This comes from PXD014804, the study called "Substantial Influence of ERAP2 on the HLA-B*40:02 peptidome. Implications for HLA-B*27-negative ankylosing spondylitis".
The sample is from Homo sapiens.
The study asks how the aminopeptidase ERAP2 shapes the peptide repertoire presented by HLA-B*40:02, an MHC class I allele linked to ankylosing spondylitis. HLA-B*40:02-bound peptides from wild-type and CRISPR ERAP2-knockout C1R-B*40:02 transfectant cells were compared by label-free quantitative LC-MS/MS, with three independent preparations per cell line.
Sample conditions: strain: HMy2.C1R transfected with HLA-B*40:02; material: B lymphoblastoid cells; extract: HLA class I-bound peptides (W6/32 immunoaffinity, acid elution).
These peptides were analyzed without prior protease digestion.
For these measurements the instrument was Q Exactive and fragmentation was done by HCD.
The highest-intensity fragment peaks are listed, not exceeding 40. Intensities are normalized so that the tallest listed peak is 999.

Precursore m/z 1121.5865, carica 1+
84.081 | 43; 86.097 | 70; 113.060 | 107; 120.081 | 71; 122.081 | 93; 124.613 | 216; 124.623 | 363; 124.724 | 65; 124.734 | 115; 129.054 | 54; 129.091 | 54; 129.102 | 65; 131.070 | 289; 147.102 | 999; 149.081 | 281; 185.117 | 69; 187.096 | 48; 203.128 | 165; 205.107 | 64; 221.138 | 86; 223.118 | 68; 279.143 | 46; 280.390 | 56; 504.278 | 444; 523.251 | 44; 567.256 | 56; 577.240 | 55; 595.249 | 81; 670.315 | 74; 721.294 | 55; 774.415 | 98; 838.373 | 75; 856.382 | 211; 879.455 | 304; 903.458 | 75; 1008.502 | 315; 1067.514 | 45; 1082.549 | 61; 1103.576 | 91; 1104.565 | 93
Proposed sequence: LEFLDRESI - high
Mods: none
Elemental formula: C50H80N12O17
Calculated mass: 1120.5764 Da
Matched intensity: 28%
Bonds covered: 5 of 8
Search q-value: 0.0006
Neutral mass: 1120.579 Da
Peak labels: 86.097 -> L/I immonium | 120.081 -> F immonium | 504.278 -> y4 | 774.415 -> b6 | 879.455 -> y7 | 903.458 -> b7 | 1008.502 -> y8 | 1103.576 -> prec-H2O | 1104.565 -> prec-NH3